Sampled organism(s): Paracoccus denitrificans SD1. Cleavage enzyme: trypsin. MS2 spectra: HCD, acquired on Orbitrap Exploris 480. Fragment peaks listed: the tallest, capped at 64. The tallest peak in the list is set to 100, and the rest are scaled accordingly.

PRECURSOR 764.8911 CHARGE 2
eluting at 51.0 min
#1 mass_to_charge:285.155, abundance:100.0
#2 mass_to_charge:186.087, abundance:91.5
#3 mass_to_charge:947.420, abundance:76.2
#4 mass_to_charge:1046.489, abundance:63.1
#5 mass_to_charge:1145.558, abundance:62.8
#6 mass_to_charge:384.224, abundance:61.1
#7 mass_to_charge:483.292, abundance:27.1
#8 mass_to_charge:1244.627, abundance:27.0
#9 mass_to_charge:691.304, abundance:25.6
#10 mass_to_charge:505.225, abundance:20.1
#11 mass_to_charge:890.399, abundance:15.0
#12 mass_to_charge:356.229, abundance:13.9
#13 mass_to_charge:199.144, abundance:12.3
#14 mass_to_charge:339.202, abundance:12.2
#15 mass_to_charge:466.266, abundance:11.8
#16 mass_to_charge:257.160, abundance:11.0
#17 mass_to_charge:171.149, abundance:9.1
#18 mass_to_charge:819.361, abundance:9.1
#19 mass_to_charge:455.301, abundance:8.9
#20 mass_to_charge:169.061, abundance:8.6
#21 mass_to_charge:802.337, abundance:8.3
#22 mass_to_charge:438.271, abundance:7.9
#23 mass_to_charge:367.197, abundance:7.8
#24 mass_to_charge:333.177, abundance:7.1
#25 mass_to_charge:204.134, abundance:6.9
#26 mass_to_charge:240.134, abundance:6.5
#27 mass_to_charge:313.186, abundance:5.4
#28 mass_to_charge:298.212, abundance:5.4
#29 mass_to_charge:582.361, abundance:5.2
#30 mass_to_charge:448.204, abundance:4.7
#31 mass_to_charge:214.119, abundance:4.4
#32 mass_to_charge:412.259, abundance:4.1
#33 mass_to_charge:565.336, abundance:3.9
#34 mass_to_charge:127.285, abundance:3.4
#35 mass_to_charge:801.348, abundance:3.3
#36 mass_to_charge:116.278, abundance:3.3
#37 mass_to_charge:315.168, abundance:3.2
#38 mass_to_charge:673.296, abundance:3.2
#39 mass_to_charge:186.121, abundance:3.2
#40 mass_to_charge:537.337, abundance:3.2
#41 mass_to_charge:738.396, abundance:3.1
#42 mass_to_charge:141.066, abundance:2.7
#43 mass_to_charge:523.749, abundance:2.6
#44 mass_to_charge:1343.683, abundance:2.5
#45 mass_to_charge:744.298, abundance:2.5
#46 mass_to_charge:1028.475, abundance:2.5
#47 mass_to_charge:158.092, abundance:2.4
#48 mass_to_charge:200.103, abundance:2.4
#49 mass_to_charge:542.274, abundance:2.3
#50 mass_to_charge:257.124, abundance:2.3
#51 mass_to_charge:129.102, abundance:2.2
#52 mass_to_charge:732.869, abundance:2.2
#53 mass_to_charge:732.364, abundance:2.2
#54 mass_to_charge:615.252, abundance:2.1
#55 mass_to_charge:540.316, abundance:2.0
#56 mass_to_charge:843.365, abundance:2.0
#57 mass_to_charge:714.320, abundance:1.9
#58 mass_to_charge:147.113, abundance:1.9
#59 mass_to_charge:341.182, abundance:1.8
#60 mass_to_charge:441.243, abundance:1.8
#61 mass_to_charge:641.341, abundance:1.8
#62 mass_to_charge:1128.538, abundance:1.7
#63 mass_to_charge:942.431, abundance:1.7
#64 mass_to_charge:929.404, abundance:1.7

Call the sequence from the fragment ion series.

The precursor m/z of 764.8911 at charge 2+ translates to a neutral mass of 1527.768 Da.

y ions: C-terminus first, starting mass water plus a proton (19.018):
y1 147.113: +128.095 = K
y2 204.134: +57.021 = G
y3 333.177: +129.043 = E
y4 448.204: +115.027 = D
y5 505.225: +57.021 = G
y6 691.304: +186.079 = W
y7 819.361: +128.057 = Q
y8 890.399: +71.038 = A
y9 947.420: +57.021 = G
y10 1046.489: +99.069 = V
y11 1145.558: +99.069 = V
y12 1244.627: +99.069 = V
y13 1343.683: +99.056 = V
Difference between MH+ and the last y ion: 185.09 = a gap that may be A + N, or G + Q (this step gives no order)

From the N-terminus, the b series, with one proton (1.007) as its origin:
b2 186.087: +185.080 = a gap that may be A + N, or G + Q (this step gives no order)
b3 285.155: +99.068 = V
b4 384.224: +99.069 = V
b5 483.292: +99.068 = V
b6 582.361: +99.069 = V

From these steps alone: [185.080 Da]VVVVGAQWGDEGK.

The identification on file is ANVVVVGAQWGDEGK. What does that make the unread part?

AN accounts for the 185.080 gap (calc. 185.080).
The whole peptide comes to 1527.768 Da, against 1527.768 measured.

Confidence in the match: 0.99
What each peak is:
y1-H2O: 129.102
y1: 147.113
a2: 158.092
b2-NH3: 169.061
internal VV-CO: 171.149
b2: 186.087
y2-H2O: 186.121
internal VV: 199.144
internal AQ: 200.103
y2: 204.134
internal NV: 214.119
internal GAQ: 257.124
a3: 257.160
b3: 285.155
internal VVV: 298.212
internal NVV: 313.186
y3-H2O: 315.168
y3: 333.177
a4: 356.229
b4-NH3: 367.197
b4: 384.224
y4: 448.204
a5: 455.301
b5-NH3: 466.266
b5: 483.292
y5: 505.225
y10++: 523.749
b6-NH3: 565.336
b6: 582.361
y6-H2O: 673.296
y6: 691.304
y7-H2O: 801.348
y7-NH3: 802.337
y7: 819.361
y8: 890.399
y9-H2O: 929.404
y9: 947.420
y10-H2O: 1028.475
y10: 1046.489
y11-NH3: 1128.538
y11: 1145.558
y12: 1244.627
y13: 1343.683